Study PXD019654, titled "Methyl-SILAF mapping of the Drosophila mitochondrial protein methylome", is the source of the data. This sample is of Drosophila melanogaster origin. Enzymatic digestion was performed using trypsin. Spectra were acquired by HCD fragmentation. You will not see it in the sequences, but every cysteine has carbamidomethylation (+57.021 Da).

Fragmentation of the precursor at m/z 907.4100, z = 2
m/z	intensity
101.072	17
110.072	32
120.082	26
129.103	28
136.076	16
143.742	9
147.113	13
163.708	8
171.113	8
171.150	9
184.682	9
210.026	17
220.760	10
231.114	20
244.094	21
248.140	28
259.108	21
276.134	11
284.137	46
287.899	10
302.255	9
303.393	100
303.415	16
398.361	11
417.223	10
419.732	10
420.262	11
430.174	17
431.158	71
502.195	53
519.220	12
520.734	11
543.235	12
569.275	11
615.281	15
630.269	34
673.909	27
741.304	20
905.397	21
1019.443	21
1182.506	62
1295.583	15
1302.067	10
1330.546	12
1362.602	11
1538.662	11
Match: QFGDAIYNFQSMQHQ (confident)
Elemental formula: C80H112N22O25S; Theoretical neutral mass: 1812.7890 Da; Error: +9.1 ppm; Backbone bonds with an ion: 8 of 14; Order taken from the database: Q1-F2, G3-A5, F9-Q10, M12-Q13, H14-Q15
What each peak is: 284.137 y2 | 543.235 y4 | 630.269 y5 | 905.397 y7 | 1019.443 y8 | 1182.506 y9 | 1295.583 y10 | 1538.662 y13 | 276.134 b2 | 519.220 b5 | 741.304 y6-NH3 | 259.108 b2-NH3 | 430.174 b4-H2O | 431.158 b4-NH3 | 502.195 b5-NH3 | 615.281 b6-NH3 | 101.072 a1 | 248.140 a2 | 244.094 internal-GDA | 110.072 Imm-H | 120.082 Imm-F | 136.076 Imm-Y